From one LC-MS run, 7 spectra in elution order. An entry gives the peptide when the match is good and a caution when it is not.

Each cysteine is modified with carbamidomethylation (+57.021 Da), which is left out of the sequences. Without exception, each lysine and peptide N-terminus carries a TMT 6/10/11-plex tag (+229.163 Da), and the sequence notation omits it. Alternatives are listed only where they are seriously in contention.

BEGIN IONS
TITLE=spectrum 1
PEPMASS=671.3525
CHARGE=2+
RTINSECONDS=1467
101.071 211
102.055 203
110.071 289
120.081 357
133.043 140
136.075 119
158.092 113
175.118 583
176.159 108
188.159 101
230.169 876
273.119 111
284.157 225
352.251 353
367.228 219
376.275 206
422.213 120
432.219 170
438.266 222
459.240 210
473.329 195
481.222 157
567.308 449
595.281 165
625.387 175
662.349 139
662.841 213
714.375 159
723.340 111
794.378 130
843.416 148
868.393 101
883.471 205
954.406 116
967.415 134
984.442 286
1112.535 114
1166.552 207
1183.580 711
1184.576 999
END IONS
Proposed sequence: not identified

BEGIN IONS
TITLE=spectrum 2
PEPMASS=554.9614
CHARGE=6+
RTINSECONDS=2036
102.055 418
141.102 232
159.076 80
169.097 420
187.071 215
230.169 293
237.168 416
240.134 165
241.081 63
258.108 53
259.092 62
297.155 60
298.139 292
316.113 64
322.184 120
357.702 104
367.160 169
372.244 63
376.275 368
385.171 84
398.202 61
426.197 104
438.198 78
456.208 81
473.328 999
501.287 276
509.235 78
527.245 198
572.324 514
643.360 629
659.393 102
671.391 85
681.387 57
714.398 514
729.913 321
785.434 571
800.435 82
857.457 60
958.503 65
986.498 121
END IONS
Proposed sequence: AAEAAAAPAESAAPAAGEEPSKEEGEPK with an M+1 precursor
Chance of being right: 90%
Explained intensity: 92%
Peak labels:
376.275	y1+
473.328	y2+
237.168	y2++
659.393	y4+
681.387	y8++
729.913	y9++
958.503	y14++
372.244	b2+
501.287	b3+
572.324	b4+
643.360	b5+
714.398	b6+
785.434	b7+
141.102	internal AP-CO
159.076	internal SA
169.097	internal AP
187.071	internal GE
240.134	internal AAP
241.081	internal EE-H2O
258.108	internal AGE
259.092	internal EE
297.155	internal PAAG
298.139	internal PAE
316.113	internal GEE
385.171	internal PAES
426.197	internal PAAGE
456.208	internal PAESA
527.245	internal PAESAA
671.391	internal EPSK
800.435	internal PSKEE
857.457	internal PSKEEG
102.055	immonium E
230.169	whole tag

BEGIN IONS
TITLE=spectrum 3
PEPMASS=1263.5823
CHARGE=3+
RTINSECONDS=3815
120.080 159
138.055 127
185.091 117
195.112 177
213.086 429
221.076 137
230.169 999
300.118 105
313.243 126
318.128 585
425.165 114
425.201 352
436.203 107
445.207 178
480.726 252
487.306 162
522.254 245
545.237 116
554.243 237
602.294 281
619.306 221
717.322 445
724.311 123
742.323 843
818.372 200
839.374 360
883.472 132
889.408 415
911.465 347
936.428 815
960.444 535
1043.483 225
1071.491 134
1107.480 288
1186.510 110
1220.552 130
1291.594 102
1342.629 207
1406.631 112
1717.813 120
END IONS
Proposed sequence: EQDDTAAM(ox)LADFIDCPPDDEKPPPPTEPDS with an M+1 precursor
Chance of being right: 90%
Explained intensity: 86%
Peak labels:
221.076	y2+
318.128	y3+
742.323	y7+
839.374	y8+
936.428	y9+
602.294	b3+
717.322	b4+
818.372	b5+
889.408	b6+
960.444	b7+
1107.480	b8+
1220.552	b9+
1291.594	b10+
1406.631	b11+
300.118	y3-H2O+
724.311	y7-H2O+
1043.483	b8-CH4SO+
1342.629	b11-CH4SO+
1717.813	b14-CH4SO+
185.091	internal PD-CO
195.112	internal PP
213.086	internal PD
425.165	internal PPDD
425.201	internal PPTE
487.306	internal EK
522.254	internal PPPTE
619.306	internal PPPPTE
911.465	internal PPDDEK
120.080	immonium F
230.169	whole tag

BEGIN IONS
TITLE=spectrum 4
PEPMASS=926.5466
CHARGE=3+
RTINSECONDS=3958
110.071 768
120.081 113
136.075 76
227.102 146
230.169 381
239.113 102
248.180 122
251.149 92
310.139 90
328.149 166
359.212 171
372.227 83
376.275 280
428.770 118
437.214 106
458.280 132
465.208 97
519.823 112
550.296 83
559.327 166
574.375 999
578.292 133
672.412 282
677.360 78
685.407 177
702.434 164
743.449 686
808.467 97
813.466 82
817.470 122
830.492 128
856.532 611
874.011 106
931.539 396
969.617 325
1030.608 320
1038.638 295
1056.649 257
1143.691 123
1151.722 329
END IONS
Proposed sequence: EVTLALLSLPETHLVTQQPTK with an M+1 precursor
Chance of being right: 99%
Explained intensity: 91%
Peak labels:
376.275	y1+
574.375	y3+
702.434	y4+
830.492	y5+
931.539	y6+
1030.608	y7+
1143.691	y8+
359.212	b1+
458.280	b2+
559.327	b3+
672.412	b4+
743.449	b5+
856.532	b6+
969.617	b7+
1056.649	b8+
817.470	b13++
874.011	b14++
685.407	y4-NH3+
813.466	y5-NH3+
1038.638	b8-H2O+
1151.722	b9-H2O+
808.467	b13-H2O++
227.102	internal PE
239.113	internal TH
251.149	internal HL
310.139	internal PET-H2O
328.149	internal PET
465.208	internal PETH
578.292	internal PETHL
677.360	internal PETHLV
110.071	immonium H
230.169	whole tag

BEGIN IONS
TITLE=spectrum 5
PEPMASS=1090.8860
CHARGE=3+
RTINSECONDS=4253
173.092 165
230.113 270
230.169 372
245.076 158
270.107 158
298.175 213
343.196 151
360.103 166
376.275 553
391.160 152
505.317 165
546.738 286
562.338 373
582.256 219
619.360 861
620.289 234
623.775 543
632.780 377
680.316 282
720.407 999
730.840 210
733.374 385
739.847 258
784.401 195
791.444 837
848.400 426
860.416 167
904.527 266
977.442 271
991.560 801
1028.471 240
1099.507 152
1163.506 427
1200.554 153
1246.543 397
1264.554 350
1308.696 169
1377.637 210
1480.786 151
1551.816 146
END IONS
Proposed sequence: M(ox)QDLDEDATLTQLATAW(diox)VSLATGGEK
Chance of being right: 85%
Explained intensity: 79%
Peak labels:
376.275	y1+
505.317	y2+
562.338	y3+
619.360	y4+
720.407	y5+
791.444	y6+
904.527	y7+
991.560	y8+
1308.696	y10+
1480.786	y12+
1551.816	y13+
620.289	b3+
733.374	b4+
848.400	b5+
977.442	b6+
1163.506	b8+
1264.554	b9+
1377.637	b10+
784.401	b5-CH4SO+
1028.471	b7-CH4SO+
1099.507	b8-CH4SO+
1200.554	b9-CH4SO+
1246.543	b9-H2O+
173.092	internal AT
230.113	internal TQ
245.076	internal DE
343.196	internal LTQ
360.103	internal DED
391.160	internal TAW(diox)
230.169	whole tag

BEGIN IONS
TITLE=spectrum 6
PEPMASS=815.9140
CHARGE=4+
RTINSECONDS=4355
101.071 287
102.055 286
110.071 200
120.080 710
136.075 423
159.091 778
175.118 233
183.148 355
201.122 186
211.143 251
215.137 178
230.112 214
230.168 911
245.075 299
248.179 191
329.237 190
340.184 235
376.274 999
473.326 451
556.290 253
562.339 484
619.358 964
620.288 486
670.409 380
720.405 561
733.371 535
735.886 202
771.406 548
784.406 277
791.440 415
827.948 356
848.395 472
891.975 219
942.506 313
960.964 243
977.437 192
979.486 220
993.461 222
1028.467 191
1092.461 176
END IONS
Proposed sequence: unknown

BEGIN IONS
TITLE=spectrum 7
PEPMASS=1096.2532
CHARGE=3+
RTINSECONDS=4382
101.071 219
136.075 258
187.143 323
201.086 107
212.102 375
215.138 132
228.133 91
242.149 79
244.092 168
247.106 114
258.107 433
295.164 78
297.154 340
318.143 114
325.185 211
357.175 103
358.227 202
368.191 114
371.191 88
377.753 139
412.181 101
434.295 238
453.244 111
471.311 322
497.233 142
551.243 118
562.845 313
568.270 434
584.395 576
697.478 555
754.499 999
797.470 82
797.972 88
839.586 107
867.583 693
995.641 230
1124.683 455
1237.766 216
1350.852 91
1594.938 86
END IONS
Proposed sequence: QILLGIQELLNEPNIQDPAQAEAYTIY
Chance of being right: 90%
Explained intensity: 87%
Peak labels:
295.164	y2+
358.227	b1+
471.311	b2+
584.395	b3+
697.478	b4+
754.499	b5+
867.583	b6+
995.641	b7+
1124.683	b8+
1237.766	b9+
1350.852	b10+
839.586	a6+
187.143	internal TI-CO
201.086	internal AE
212.102	internal PN
215.138	internal TI
228.133	internal LN
242.149	internal IQ
244.092	internal NE
258.107	internal QE
297.154	internal PAQ
325.185	internal PNI
357.175	internal LNE
368.191	internal PAQA
371.191	internal IQE
412.181	internal QDPA
453.244	internal PNIQ
497.233	internal PAQAE
568.270	internal PNIQD
101.071	immonium Q
136.075	immonium Y

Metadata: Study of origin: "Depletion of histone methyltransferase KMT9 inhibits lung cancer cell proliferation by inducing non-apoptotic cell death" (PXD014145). In terms of species, the sample is from Homo sapiens. Cells lysed in RapiGest/HEPES, reduced (DTT), alkylated (iodoacetamide), two-step trypsin digestion, iST desalting, TMT-10plex labelling, high-pH reversed-phase fractionation; nanoLC C18 on Q Exactive Plus, DDA top-10. Experimental condition: strain: A549; material: cells; time: 3 days after transfection; medium: DMEM with 10% fetal calf serum; mixed conditions: siControl and siKMT9alpha knock-down, 4 replicates each. Proteolysis: trypsin. Fragmentation was done with HCD.